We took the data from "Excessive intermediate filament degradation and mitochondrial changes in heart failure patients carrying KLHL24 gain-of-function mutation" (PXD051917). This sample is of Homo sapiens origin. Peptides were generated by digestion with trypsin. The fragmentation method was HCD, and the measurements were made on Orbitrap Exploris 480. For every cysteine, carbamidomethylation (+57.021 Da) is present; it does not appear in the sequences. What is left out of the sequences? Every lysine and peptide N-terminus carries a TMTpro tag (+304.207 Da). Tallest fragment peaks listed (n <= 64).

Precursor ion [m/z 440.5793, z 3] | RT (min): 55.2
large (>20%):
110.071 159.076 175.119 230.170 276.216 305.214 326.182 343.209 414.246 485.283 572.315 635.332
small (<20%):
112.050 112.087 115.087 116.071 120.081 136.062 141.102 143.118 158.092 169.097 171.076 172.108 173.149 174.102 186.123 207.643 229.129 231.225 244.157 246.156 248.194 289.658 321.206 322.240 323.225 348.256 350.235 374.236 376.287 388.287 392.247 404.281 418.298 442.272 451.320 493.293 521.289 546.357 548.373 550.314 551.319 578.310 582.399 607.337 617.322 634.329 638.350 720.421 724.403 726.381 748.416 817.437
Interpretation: SEGGLSAAPAR (confident, 99%)
PTMs: only the fixed ones
Formula: C49[13C]7H95N15[15N]2O19
Explained intensity: 64%
Cleavages seen: 10 of 10
Neutral mass: 1318.716 Da
Peak labels: 112.087 -> imm. R-NH3; 141.102 -> internal AP-CO; 158.092 -> y1-NH3; 159.076 -> internal SA; 169.097 -> internal AP; 172.108 -> y3²⁺; 175.119 -> y1; 229.129 -> y2-NH3; 246.156 -> y2; 305.214 -> whole tag; 326.182 -> y3-NH3; 343.209 -> y3; 392.247 -> b1; 414.246 -> y4; 485.283 -> y5; 493.293 -> a2; 521.289 -> b2; 550.314 -> a3; 572.315 -> y6; 578.310 -> b3; 607.337 -> a4; 617.322 -> b4-H2O; 635.332 -> b4; 720.421 -> a5; 724.403 -> y8-H2O; 748.416 -> b5; 817.437 -> b6-H2O